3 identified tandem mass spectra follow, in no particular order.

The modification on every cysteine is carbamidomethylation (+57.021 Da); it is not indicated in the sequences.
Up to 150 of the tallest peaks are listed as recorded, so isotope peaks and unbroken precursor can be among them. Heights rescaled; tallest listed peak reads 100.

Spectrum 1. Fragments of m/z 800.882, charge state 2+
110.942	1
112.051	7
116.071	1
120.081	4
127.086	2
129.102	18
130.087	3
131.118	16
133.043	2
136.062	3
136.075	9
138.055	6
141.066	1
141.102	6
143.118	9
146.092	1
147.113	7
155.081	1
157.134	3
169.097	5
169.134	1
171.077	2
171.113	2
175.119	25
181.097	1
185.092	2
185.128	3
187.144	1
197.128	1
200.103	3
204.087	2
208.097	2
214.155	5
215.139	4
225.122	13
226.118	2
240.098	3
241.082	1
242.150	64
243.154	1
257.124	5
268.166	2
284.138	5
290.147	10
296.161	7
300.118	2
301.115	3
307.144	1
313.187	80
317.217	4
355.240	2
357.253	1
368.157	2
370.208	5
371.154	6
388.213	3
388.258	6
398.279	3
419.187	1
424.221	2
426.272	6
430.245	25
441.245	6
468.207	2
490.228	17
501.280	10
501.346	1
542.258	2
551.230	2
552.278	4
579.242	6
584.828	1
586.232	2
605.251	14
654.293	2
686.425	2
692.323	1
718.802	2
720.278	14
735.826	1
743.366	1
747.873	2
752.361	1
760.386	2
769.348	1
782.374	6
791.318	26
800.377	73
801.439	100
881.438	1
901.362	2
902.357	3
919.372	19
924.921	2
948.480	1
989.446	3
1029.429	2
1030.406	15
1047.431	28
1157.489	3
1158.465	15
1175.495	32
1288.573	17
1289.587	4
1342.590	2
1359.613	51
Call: IQALQQQADDAEDR
Conf.: 99%
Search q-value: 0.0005
Protein: Tropomyosin alpha-4 chain (Tpm4, Q6IRU2)
Fragment matches: 157.134 (internal AL-CO), 175.119 (y1), 185.128 (internal AL), 200.103 (internal QA), 214.155 (a2), 225.122 (b2-NH3), 242.150 (b2), 243.154 (b2 M+1), 257.124 (internal QQ), 290.147 (y2), 296.161 (b3-NH3), 313.187 (b3), 370.208 (internal LQQ), 398.279 (a4), 419.187 (y3), 426.272 (b4), 441.245 (internal QALQ), 490.228 (y4), 579.242 (y10-H2O++), 605.251 (y5), 720.278 (y6), 735.826 (y13-NH3++), 791.318 (y7), 901.362 (y8-H2O), 902.357 (y8-NH3), 919.372 (y8), 1029.429 (y9-H2O), 1030.406 (y9-NH3), 1047.431 (y9), 1157.489 (y10-H2O), 1158.465 (y10-NH3), 1175.495 (y10), 1288.573 (y11), 1289.587 (y11 M+1), 1342.590 (y12-NH3), 1359.613 (y12)

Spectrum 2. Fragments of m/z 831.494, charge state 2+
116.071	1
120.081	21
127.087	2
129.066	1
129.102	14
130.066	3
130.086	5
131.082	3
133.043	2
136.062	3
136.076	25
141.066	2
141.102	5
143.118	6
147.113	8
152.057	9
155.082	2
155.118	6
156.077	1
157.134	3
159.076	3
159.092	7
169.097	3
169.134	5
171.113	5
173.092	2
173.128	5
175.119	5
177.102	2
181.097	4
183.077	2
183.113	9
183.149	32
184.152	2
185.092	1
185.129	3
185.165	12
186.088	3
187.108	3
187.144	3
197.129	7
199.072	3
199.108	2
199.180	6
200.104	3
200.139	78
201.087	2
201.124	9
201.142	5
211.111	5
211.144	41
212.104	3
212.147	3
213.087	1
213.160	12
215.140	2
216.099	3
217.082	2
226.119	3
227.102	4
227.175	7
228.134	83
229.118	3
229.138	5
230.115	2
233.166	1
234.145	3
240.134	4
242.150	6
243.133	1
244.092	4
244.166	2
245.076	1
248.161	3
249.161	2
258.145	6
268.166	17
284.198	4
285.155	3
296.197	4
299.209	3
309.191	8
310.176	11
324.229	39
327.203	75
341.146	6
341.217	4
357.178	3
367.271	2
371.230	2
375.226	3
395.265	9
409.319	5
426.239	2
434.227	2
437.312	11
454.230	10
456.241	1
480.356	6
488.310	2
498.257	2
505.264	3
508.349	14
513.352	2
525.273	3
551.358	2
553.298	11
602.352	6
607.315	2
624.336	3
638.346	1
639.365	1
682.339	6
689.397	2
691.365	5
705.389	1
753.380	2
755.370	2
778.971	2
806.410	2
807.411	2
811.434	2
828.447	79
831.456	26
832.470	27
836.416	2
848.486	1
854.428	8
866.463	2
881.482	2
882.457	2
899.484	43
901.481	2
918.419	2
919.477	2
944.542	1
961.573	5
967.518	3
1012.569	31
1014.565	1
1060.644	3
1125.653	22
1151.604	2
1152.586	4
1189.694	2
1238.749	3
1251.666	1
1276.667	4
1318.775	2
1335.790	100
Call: NLVPLLLAPENLVEK
Conf.: 99%
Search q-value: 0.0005
Protein: Atlastin-2 (Atl2, Q6PA06)
Fragment matches: 129.102 (y1-H2O), 130.086 (y1-NH3), 141.102 (internal AP-CO), 147.113 (y1), 157.134 (internal LA-CO), 169.097 (internal AP), 169.134 (internal VP-CO), 183.149 (internal PL-CO), 184.152 (internal PL-CO M+1), 185.129 (internal LA), 185.165 (internal LV-CO), 197.129 (internal VP), 199.108 (internal PE-CO), 199.180 (internal LL-CO), 200.139 (a2), 201.124 (internal VE-CO), 201.142 (a2 M+1), 211.111 (b2-NH3), 211.144 (internal PL), 212.147 (internal PL M+1), 213.160 (internal LV), 216.099 (internal EN-CO), 227.102 (internal PE), 227.175 (internal LL), 228.134 (b2), 229.118 (internal VE), 229.138 (b2 M+1), 244.092 (internal EN), 258.145 (y2-H2O), 299.209 (a3), 309.191 (b3-H2O), 310.176 (b3-NH3), 324.229 (internal PLL), 327.203 (b3), 341.146 (internal PEN), 357.178 (internal ENL), 375.226 (y3), 395.265 (internal LLAP), 437.312 (internal PLLL), 454.230 (internal PENL), 488.310 (y4), 508.349 (internal PLLLA), 553.298 (internal PENLV), 602.352 (y5), 682.339 (internal PENLVE), 828.447 (y7), 881.482 (y8-H2O), 882.457 (y8-NH3), 899.484 (y8), 1012.569 (y9), 1060.644 (b10), 1125.653 (y10), 1335.790 (y12)

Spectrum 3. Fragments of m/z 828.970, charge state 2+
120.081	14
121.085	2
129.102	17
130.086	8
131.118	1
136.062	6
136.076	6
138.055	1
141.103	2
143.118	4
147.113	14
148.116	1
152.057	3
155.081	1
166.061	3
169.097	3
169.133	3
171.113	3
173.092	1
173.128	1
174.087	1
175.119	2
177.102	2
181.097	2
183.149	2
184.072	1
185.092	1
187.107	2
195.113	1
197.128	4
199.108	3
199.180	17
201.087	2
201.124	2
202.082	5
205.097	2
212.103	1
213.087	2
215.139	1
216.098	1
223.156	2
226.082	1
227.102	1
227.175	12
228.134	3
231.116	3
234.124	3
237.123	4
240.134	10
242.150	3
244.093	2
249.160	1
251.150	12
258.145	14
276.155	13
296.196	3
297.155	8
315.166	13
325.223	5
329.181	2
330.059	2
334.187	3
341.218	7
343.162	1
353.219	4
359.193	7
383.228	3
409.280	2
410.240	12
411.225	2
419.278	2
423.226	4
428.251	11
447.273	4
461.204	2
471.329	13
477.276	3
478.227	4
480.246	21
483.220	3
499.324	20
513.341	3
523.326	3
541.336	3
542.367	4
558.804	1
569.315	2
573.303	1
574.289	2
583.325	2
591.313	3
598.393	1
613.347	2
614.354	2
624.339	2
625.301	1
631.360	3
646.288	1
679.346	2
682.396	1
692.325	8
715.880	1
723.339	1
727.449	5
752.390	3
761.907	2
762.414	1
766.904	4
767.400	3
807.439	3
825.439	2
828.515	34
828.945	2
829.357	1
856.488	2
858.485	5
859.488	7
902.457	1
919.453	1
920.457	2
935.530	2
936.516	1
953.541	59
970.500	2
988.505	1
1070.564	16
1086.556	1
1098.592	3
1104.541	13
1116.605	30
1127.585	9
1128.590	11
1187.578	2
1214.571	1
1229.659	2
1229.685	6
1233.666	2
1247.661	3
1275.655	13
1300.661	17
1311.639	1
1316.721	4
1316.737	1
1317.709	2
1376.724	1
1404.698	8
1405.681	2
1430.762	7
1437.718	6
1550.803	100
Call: LINSLYPEGQAPVKK
Conf.: 99%
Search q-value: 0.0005
Protein: Transgelin-2 (Tagln2, Q9WVA4)
Fragment matches: 129.102 (y1-H2O), 130.086 (y1-NH3), 136.076 (imm Y), 147.113 (y1), 148.116 (y1 M+1), 199.180 (a2), 227.175 (b2), 297.155 (internal QAP), 315.166 (internal INS), 325.223 (internal PVK), 341.218 (b3), 410.240 (b4-H2O), 411.225 (b4-NH3), 428.251 (b4), 471.329 (y4), 477.276 (y9++), 478.227 (internal NSLY), 483.220 (internal PEGQA), 513.341 (a5), 523.326 (b5-H2O), 541.336 (b5), 542.367 (y5), 558.804 (y10++), 715.880 (y13++), 727.449 (y7), 856.488 (y8), 935.530 (y9-H2O), 936.516 (y9-NH3), 953.541 (y9), 1098.592 (y10-H2O), 1116.605 (y10), 1229.685 (y11), 1316.721 (y12), 1430.762 (y13)

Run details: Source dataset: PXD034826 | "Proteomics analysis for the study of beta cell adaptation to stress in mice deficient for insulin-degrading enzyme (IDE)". The analysed material came from Mus musculus. The protease used was trypsin. Instrument used: timsTOF. Fragment peaks have been charge-reduced to 1+ wherever their charge could be determined.